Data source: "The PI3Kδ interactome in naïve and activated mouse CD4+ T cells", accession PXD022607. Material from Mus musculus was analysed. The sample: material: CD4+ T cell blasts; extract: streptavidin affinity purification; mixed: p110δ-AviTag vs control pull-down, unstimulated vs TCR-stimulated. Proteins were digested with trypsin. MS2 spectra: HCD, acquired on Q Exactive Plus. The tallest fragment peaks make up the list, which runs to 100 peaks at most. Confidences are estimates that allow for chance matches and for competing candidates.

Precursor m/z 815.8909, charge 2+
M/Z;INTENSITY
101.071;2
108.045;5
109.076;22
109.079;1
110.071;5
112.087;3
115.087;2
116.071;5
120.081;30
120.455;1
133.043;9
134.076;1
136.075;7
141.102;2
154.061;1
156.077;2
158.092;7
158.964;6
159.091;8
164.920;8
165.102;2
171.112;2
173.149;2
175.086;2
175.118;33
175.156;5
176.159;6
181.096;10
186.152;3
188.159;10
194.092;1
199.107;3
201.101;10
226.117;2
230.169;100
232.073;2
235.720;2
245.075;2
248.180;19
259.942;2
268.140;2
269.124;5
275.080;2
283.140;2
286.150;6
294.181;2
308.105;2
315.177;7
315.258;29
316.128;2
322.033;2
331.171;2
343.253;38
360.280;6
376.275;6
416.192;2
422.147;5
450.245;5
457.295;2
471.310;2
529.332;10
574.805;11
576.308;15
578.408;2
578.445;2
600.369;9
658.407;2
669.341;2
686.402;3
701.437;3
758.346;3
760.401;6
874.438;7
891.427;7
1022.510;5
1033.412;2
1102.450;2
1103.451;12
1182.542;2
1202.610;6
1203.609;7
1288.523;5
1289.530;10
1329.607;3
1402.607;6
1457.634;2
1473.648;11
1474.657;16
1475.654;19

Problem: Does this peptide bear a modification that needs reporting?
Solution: Yes, it is modified: a TMT 6/10/11-plex tag on the N-terminus, carbamidomethylation on C4 and carbamidomethylation on C7.

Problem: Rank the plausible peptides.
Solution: [+229.1629]-LWAC[+57.0215]NFC[+57.0215]FQR (confidence 99%)

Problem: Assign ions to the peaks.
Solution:
101.071	immonium Q
112.087	immonium R-NH3
120.081	immonium F
133.043	immonium C(cam)
158.092	y(1)-NH3
159.091	immonium W
175.118	y(1)
230.169	intact tag
286.150	y(2)-NH3
315.258	a(1)
343.253	b(1)
422.147	internal-C[+57.0215]NF
450.245	y(3)
529.332	b(2)
600.369	b(3)
760.401	b(4)
874.438	b(5)
1102.450	y(8)
1288.523	y(9)

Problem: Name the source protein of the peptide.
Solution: Protein transport protein Sec23B (Sec23b, Q9D662), residues 82 to 91.

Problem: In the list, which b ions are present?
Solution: b1, b2, b3, b4 and b5.

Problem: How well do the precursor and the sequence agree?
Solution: Calculation gives m/z 815.8946, hence an error of -4.6 ppm.

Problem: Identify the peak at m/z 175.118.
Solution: The ion observed at m/z 175.118 is y(1). It represents the last residue (R), charge 1+.